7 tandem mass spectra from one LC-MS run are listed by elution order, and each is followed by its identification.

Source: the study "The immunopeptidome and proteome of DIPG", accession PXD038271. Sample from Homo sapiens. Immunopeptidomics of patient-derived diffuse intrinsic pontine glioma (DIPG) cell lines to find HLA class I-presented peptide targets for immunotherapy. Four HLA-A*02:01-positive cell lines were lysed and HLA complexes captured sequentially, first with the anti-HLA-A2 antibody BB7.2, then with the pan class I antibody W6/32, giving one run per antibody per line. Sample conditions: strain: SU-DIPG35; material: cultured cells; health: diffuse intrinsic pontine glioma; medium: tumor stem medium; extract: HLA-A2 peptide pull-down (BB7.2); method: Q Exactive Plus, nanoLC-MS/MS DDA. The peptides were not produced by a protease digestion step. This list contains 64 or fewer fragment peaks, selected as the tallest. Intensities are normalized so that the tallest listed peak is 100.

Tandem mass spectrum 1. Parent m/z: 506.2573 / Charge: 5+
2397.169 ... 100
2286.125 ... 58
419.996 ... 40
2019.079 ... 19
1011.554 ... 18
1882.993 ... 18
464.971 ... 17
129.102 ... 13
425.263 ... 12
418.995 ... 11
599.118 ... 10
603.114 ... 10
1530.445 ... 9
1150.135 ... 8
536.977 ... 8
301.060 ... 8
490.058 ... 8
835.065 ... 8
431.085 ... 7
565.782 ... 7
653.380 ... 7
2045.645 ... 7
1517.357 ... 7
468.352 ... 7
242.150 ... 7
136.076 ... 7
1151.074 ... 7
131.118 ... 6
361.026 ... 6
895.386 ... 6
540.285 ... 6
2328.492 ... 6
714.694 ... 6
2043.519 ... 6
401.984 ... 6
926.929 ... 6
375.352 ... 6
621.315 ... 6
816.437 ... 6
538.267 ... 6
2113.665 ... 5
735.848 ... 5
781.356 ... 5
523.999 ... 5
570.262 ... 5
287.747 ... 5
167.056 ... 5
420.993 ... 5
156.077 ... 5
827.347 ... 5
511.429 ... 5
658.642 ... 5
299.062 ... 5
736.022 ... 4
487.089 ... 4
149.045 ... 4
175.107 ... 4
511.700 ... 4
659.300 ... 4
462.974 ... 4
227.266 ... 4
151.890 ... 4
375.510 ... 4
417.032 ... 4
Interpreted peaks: [(156.077, "y1 +H"), (425.263, "y3 +LR"), (540.285, "y4 +D"), (653.380, "y5 +I"), (816.437, "y6 +Y"), (1882.993, "y16"), (714.694, "y19+++ +SGD"), (2286.125, "y21 +GS"), (242.150, "b2 +LQ"), (621.315, "y10-NH3++"), (2397.169, "y22-NH3"), (136.076, "Y immonium")]
Call: LQGSSGDKRAPGDQGEKYIDLRH
Posterior probability: 0.90
Theoretical neutral mass: 2526.2575 Da; Error: -2.9 ppm

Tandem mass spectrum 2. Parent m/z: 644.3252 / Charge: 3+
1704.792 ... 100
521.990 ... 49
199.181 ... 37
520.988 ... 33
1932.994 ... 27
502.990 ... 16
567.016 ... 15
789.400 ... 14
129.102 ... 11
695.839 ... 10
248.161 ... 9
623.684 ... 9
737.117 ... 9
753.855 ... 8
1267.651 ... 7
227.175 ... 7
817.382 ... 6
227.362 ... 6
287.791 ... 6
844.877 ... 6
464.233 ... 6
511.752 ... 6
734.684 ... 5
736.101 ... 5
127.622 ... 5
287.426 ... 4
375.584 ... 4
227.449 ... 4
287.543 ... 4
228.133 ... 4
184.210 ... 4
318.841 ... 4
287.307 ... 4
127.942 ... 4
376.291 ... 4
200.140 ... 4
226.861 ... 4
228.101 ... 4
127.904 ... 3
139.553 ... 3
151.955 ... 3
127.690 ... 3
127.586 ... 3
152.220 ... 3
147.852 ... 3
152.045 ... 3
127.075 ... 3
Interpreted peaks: [(248.161, "y2 +TK"), (464.233, "y4 +SE"), (789.400, "y7 +PID"), (695.839, "y12++"), (817.382, "y14++ +QD"), (1704.792, "y15 +A"), (227.175, "b2 +LI"), (129.102, "y1-H2O"), (199.181, "a2")]
Call: LIAQDNETEKPIDSETK
Posterior probability: 0.90
Theoretical neutral mass: 1929.9531 Da; Error: +0.3 ppm

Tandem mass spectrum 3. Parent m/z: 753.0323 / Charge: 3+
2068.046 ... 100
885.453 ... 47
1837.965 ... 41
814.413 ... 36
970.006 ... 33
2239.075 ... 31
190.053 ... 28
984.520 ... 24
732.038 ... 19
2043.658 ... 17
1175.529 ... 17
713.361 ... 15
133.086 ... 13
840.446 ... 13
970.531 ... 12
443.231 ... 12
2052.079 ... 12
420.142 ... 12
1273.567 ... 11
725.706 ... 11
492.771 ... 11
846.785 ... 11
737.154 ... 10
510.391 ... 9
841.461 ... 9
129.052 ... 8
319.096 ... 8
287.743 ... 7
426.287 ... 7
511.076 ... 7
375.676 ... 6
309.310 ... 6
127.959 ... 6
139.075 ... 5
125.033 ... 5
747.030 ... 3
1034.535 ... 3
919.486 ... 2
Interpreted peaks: [(713.361, "y7"), (814.413, "y8 +T"), (885.453, "y9 +A"), (443.231, "y9++"), (984.520, "y10 +V"), (492.771, "y10++"), (840.446, "y17++"), (1837.965, "y19 +SA"), (919.486, "y19++"), (970.006, "y20++ +T"), (2068.046, "y21 +E"), (1034.535, "y21++"), (190.053, "b1 +[Acetyl]-M[Oxidation]"), (319.096, "b2 +E"), (420.142, "b3 +T"), (1273.567, "b12"), (747.030, "prec-H2O+++")]
Call: [Acetyl]-M[Oxidation]ETSAPRAGSQVVATTARHSAA
Posterior probability: 0.90
Theoretical neutral mass: 2256.0917 Da; Error: -7.4 ppm

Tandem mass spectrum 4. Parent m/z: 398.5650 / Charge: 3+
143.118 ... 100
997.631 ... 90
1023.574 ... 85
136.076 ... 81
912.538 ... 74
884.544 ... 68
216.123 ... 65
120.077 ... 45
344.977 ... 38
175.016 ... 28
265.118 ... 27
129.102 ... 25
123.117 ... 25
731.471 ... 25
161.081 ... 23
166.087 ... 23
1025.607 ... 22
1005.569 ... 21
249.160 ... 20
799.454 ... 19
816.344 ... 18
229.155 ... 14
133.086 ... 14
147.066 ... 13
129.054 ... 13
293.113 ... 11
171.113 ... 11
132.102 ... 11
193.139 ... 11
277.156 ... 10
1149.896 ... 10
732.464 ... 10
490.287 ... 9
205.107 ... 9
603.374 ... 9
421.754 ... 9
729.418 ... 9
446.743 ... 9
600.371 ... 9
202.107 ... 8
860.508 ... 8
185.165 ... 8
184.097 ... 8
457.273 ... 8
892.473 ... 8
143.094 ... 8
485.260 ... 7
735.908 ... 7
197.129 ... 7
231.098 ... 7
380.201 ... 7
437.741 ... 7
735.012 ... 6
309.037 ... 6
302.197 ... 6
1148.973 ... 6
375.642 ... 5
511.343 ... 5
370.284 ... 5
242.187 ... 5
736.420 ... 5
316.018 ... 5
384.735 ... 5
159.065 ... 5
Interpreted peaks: [(132.102, "y1 +L"), (490.287, "y4 +KTE"), (603.374, "y5 +L"), (731.471, "y6 +K"), (860.508, "y7 +E"), (1023.574, "y8 +Y"), (171.113, "b2 +GL"), (421.754, "y7-H2O++"), (1005.569, "y8-H2O"), (143.118, "a2"), (370.284, "internal-KLK"), (136.076, "Y immonium")]
Call: GLYEKLKTEL
Posterior probability: 0.99
Theoretical neutral mass: 1192.6703 Da; Error: +2.4 ppm

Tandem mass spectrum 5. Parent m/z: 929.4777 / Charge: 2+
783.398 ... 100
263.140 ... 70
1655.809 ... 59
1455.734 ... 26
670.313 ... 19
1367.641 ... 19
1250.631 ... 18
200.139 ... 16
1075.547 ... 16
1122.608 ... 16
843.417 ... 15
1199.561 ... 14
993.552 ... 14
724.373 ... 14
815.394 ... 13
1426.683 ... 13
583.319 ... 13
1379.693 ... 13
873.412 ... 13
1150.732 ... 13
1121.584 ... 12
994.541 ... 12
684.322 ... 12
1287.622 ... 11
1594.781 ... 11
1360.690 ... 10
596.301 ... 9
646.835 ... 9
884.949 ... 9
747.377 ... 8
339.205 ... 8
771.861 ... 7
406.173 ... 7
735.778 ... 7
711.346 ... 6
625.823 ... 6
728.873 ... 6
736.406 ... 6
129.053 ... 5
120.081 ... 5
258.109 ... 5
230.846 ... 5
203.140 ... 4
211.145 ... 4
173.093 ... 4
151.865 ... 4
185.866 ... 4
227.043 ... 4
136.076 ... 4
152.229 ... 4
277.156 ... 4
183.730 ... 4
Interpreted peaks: [(203.140, "y2 +LA"), (1075.547, "y9"), (670.313, "b6"), (783.398, "b7 +I"), (993.552, "b9 +PL"), (1121.584, "b10 +Q"), (1250.631, "b11 +E"), (625.823, "b11++"), (1655.809, "b14 +QNY"), (884.949, "b15++ +L"), (1360.690, "b12-H2O"), (173.093, "a2"), (339.205, "internal-PLQ"), (406.173, "internal-QNY"), (583.319, "internal-PRSEI"), (596.301, "internal-PLQEQ"), (136.076, "Y immonium")]
Call: AEPRSEIPLQEQNYLA
Posterior probability: 0.90
Theoretical neutral mass: 1856.9268 Da; Error: +7.5 ppm

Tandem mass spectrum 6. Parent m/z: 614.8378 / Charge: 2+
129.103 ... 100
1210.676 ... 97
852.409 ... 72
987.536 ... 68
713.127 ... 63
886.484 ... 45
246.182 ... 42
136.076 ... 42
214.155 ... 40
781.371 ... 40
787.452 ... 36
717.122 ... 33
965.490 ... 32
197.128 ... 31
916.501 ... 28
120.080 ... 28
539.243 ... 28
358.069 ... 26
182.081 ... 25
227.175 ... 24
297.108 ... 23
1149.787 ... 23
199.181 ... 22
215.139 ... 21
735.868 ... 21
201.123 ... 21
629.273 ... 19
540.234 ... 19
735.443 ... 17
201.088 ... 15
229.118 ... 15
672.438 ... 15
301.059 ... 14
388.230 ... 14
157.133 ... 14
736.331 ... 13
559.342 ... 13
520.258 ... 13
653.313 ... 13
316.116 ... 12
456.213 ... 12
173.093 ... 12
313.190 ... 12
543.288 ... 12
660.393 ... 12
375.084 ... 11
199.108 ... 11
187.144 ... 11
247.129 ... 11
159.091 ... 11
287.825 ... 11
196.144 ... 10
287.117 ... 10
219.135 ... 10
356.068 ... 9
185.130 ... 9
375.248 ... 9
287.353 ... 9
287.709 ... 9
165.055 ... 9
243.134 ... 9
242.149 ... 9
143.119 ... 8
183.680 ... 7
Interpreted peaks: [(246.182, "y2 +KV"), (559.342, "y5 +EAL"), (672.438, "y6 +I"), (787.452, "y7 +D"), (916.501, "y8 +E"), (987.536, "y9 +A"), (242.149, "b2 +QL"), (313.190, "b3 +A"), (539.243, "b5-H2O"), (540.234, "b5-NH3"), (653.313, "b6-NH3"), (781.371, "b7-H2O"), (852.409, "b8-H2O"), (965.490, "b9-H2O"), (214.155, "a2"), (316.116, "internal-AED")]
Call: QLAEDIEALKV
Posterior probability: 0.99
Theoretical neutral mass: 1227.6711 Da; Error: -8.1 ppm

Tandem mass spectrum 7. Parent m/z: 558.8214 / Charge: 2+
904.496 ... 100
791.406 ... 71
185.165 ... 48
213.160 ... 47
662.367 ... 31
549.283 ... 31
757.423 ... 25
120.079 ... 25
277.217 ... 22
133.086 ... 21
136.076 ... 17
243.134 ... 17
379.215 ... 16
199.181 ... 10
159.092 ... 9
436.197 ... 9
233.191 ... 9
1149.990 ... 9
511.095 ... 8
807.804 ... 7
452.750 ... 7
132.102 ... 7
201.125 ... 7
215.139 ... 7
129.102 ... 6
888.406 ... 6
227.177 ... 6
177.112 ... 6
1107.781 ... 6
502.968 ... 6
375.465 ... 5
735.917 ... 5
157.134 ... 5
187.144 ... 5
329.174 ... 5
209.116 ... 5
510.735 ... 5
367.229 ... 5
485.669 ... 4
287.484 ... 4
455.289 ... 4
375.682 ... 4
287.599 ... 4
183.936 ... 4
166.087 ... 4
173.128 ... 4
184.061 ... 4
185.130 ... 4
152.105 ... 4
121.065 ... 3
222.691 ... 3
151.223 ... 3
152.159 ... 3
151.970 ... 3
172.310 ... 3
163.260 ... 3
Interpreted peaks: [(132.102, "y1 +L"), (549.283, "y4 +M[Oxidation]NR"), (662.367, "y5 +I"), (791.406, "y6 +E"), (904.496, "y7 +I"), (452.750, "y7++"), (213.160, "b2 +IV"), (455.289, "b4 +IE"), (185.165, "a2"), (215.139, "internal-IE-CO"), (243.134, "internal-IE")]
Call: IVIEIM[Oxidation]NRL
Posterior probability: 0.99
Theoretical neutral mass: 1115.6373 Da; Error: -8.1 ppm